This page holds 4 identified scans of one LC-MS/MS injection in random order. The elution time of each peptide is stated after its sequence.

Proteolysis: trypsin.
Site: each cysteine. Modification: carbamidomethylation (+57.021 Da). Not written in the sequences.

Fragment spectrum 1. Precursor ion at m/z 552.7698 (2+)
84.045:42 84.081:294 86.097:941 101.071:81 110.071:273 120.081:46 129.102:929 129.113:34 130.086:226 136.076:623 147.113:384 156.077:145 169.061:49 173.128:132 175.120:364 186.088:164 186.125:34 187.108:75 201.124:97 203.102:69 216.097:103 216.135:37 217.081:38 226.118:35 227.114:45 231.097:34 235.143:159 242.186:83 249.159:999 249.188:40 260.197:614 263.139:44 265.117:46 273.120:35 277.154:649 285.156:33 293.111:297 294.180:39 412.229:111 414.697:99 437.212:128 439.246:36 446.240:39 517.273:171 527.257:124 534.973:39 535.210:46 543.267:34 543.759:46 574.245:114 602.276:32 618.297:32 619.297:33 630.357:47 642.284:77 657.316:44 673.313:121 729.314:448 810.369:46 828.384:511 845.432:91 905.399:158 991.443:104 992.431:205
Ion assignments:
* 249.159 = a2
* 86.097 = immonium L/I
* 277.154 = b2
* 136.076 = immonium Y
* 828.384 = y8
* 729.314 = y7
* 84.081 = immonium K-NH3
* 110.071 = immonium H
* 235.143 = YV-CO internal
* 156.077 = y1
* 527.257 = y5
* 412.229 = y4
* 991.443 = y9
* 414.697 = y8++
* 642.284 = y6
* 187.108 = VS internal
* 543.759 = precursor-H2O++
* 810.369 = y8-H2O
* 227.114 = y2
* 263.139 = YV internal
* 186.125 = GK internal
Best hit: IYVSDDGKAH
Est. probability: 99%
RT: 19.1 min

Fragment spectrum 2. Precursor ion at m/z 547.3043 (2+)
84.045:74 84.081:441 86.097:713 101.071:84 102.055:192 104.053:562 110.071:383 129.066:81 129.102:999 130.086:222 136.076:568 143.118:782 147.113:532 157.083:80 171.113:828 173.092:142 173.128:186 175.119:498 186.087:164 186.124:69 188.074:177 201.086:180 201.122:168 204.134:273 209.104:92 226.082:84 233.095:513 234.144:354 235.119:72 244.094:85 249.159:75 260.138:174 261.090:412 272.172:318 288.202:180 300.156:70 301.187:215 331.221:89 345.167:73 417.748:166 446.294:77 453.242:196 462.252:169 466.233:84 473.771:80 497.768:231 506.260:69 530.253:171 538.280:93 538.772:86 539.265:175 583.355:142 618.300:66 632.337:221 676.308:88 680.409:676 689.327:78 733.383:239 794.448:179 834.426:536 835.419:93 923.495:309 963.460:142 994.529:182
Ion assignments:
* 129.102 = y1-H2O
* 171.113 = b2
* 143.118 = a2
* 86.097 = immonium L/I
* 680.409 = y6
* 147.113 = y1
* 84.081 = immonium K-NH3
* 110.071 = immonium H
* 234.144 = y2
* 923.495 = y8
* 497.768 = y9++
* 130.086 = y1-NH3
* 453.242 = y8-H2O++
* 102.055 = immonium E
* 994.529 = y9
* 794.448 = y7
* 462.252 = y8++
* 583.355 = y5
* 446.294 = y4
* 84.045 = immonium E-H2O
* 300.156 = b3
Best hit: VAENPHLVSK
Est. probability: 99%
RT: 19.2 min

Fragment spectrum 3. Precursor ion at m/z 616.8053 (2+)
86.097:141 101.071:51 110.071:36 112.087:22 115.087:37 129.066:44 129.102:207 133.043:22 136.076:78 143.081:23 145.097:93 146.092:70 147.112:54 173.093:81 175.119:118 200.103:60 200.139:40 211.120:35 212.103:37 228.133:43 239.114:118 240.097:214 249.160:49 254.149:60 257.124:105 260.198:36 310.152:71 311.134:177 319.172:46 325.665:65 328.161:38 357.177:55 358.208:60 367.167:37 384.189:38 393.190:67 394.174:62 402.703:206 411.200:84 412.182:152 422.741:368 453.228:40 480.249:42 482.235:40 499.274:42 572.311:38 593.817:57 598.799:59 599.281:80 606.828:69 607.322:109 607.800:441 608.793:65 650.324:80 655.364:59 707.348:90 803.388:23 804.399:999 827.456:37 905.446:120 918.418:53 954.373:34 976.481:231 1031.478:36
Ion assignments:
* 804.399 = y8
* 607.800 = precursor-H2O++
* 976.481 = y10
* 240.097 = b2-NH3
* 402.703 = y8++
* 311.134 = b3-NH3
* 412.182 = b4-NH3
* 905.446 = y9
* 175.119 = y1
* 239.114 = b2-H2O
* 257.124 = b2
* 145.097 = AT-CO internal
* 707.348 = y7
* 411.200 = b4-H2O
* 173.093 = AT internal
* 650.324 = y6
* 136.076 = immonium Y
* 310.152 = b3-H2O
* 325.665 = y6++
* 200.103 = QA internal
* 101.071 = a1
* 319.172 = y3
* 453.228 = y9++
* 482.235 = y4
* 328.161 = b3
* 112.087 = immonium R-NH3
Best hit: QQATPGPAYSGR
Est. probability: 99%
RT: 24.7 min

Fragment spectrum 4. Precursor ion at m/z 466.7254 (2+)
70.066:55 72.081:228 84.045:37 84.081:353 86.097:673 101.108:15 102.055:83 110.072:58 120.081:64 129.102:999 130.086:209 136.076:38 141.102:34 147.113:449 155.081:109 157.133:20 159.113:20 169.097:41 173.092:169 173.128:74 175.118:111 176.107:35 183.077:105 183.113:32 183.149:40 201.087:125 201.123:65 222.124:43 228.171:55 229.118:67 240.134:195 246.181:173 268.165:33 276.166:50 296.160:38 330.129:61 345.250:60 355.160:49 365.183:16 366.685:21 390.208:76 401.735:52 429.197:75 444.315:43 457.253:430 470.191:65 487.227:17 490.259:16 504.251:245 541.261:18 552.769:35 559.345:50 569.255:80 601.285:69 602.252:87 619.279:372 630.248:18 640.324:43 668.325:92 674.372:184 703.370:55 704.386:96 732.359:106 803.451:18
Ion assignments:
* 86.097 = immonium L/I
* 619.279 = y5
* 504.251 = y4
* 173.092 = a2
* 201.087 = b2
* 175.118 = y1
* 732.359 = y6
* 183.077 = b2-H2O
* 602.252 = y5-NH3
* 102.055 = a1
* 390.208 = y3
* 429.197 = b4
* 276.166 = y2
* 296.160 = b3-H2O
* 84.045 = immonium E-H2O
* 366.685 = y6++
* 487.227 = y4-NH3
Best hit: EALDNNTR
Est. probability: 99%
RT: 12.4 min